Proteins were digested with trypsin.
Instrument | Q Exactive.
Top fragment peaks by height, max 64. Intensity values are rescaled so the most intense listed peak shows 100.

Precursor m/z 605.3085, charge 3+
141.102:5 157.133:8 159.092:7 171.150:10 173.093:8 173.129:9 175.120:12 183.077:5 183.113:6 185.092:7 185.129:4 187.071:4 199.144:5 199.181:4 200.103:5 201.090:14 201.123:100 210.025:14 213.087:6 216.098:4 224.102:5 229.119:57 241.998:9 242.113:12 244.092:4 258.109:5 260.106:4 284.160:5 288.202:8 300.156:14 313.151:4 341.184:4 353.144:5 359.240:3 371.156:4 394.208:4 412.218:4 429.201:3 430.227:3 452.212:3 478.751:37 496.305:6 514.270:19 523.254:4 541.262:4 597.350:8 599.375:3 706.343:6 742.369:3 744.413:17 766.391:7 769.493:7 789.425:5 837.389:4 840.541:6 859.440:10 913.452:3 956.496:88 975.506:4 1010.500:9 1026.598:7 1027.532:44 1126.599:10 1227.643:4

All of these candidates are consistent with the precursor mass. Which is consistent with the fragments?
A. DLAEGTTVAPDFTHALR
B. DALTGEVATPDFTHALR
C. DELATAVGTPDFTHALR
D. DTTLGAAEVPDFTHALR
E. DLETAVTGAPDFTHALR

The answer is A.

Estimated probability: 99%
Peak annotations: a2 at 201.123, y8 at 956.496, b2 at 229.119, y9 at 1027.532, y8^2 at 478.751, y9^2 at 514.270, y6 at 744.413, b3 at 300.156, y1 at 175.120, y10 at 1126.599, y7 at 859.440, y9-NH3 at 1010.500, y2 at 288.202, y5 at 597.350, internal LA-CO at 157.133, internal PD-CO at 185.092, y4 at 496.305, internal PD at 213.087, internal AEG at 258.109, internal LA at 185.129, y11 at 1227.643, internal EG at 187.071, y3 at 359.240, y7^2 at 430.227, b4 at 429.201